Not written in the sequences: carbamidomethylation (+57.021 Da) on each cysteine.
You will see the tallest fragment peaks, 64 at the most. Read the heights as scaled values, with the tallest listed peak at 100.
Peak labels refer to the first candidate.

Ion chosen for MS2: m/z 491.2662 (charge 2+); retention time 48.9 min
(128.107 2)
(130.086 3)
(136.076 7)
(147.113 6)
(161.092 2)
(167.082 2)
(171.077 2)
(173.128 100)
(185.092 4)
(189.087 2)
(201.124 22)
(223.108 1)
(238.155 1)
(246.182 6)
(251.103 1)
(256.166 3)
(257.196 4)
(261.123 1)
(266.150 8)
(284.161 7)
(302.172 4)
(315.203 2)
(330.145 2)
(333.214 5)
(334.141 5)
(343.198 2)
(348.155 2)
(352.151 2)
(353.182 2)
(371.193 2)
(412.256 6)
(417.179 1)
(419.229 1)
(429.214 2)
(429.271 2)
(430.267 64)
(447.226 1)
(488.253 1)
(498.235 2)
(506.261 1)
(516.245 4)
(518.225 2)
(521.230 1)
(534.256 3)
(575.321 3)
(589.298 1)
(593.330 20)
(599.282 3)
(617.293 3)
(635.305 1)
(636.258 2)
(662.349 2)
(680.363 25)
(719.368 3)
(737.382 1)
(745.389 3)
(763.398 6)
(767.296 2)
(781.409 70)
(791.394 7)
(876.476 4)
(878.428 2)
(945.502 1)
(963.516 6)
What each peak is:
  130.086 y1-NH3
  136.076 Imm-Y
  147.113 y1
  161.092 internal-TS-CO
  167.082 internal-PS-H2O
  171.077 internal-TS-H2O
  173.128 a2
  185.092 internal-PS
  189.087 internal-TS
  201.124 b2
  223.108 internal-SY-CO
  246.182 y2
  251.103 internal-SY
  261.123 internal-YP
  284.161 b3-H2O
  302.172 b3
  315.203 y3-H2O
  330.145 internal-SYP-H2O
  333.214 y3
  334.141 internal-TSY-H2O
  348.155 internal-SYP
  352.151 internal-TSY
  371.193 b4-H2O
  412.256 y4-H2O
  430.267 y4
  447.226 internal-YPSV
  534.256 b5-H2O
  575.321 y5-H2O
  593.330 y5
  662.349 y6-H2O
  680.363 y6
  763.398 y7-H2O
  781.409 y7
  876.476 y8-H2O
Top hit: SLTSYPSVK
Estimated confidence: high, 99%
Formula: C44H72N10O15 | Theoretical neutral mass: 980.5179 Da | Mass error: -0.0 ppm | Matched intensity: 84% | Backbone bonds with an ion: 7 of 8 | Order not fixed by the main ion series: S1-L2

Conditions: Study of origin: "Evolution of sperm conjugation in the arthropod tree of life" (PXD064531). Recorded for this sample: organism: Cuerna striata; material: spermatostyles (pooled from several males); extract: SDS-PAGE gel slice, in-gel tryptic digest; fraction: gel slice 4. The proteins had been digested by trypsin. The measurements were made on Orbitrap Fusion Lumos.